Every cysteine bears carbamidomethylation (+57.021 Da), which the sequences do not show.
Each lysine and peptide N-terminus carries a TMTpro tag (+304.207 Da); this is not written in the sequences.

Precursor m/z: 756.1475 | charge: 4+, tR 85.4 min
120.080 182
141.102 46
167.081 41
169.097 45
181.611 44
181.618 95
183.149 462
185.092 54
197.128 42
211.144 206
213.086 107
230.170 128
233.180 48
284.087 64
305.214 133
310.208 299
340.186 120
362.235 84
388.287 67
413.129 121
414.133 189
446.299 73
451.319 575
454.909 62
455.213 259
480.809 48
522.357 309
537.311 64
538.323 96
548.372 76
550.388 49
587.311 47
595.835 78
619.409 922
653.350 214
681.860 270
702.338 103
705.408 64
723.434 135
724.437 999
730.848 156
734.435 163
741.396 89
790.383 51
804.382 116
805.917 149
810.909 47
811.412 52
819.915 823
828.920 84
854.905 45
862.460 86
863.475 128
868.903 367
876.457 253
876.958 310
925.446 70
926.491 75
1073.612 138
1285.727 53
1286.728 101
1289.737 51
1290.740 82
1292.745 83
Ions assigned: 619.41 = y3, 819.92 = b10-H3PO4++, 451.32 = y1, 183.15 = int(PI-CO), 868.90 = b10++, 876.96 = b11-H3PO4++ M+1, 522.36 = y2, 310.21 = y3++, 681.86 = b8-H3PO4++, 455.21 = int(PIED), 876.46 = b11-H3PO4++, 653.35 = b7-H3PO4++, 211.14 = int(PI), 120.08 = imm(F), 734.44 = y4, 730.85 = b8++, 1073.61 = y7, 305.21 = cleaved tag, 863.48 = y5, 340.19 = int(PIE), 804.38 = b9++, 213.09 = int(DP), 702.34 = b7++, 538.32 = b5-H3PO4++, 362.24 = b1, 595.84 = b6-H3PO4++, 446.30 = b3++, 925.45 = b11++, 537.31 = y7++, 185.09 = int(DP-CO), 480.81 = b4-H3PO4++, 587.31 = b5++, 141.10 = int(PA-CO), 169.10 = int(PA), 197.13 = int(VP)
Leading candidate: GPKS(ph)DDDGFEIVPIEDPAK (confidence 0.99)
PTMs: phosphorylation on S4
Formula: C113[13C]21H213N24[15N]6O45P
Mass error: +1.4 ppm
Share of listed intensity explained: 69%
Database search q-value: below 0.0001
Protein's organism: Homo sapiens
Stretches of unproven order: P2-K3, S4-D5, P13-I14

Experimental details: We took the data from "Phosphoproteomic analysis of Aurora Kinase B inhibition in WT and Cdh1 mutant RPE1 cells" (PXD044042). The sample is from Homo sapiens. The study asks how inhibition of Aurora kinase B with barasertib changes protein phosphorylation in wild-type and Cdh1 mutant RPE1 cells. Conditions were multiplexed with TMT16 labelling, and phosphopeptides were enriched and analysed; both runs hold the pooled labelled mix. Enzymatic digestion was performed using trypsin. Spectra were acquired by HCD fragmentation; the instrument was Orbitrap Eclipse.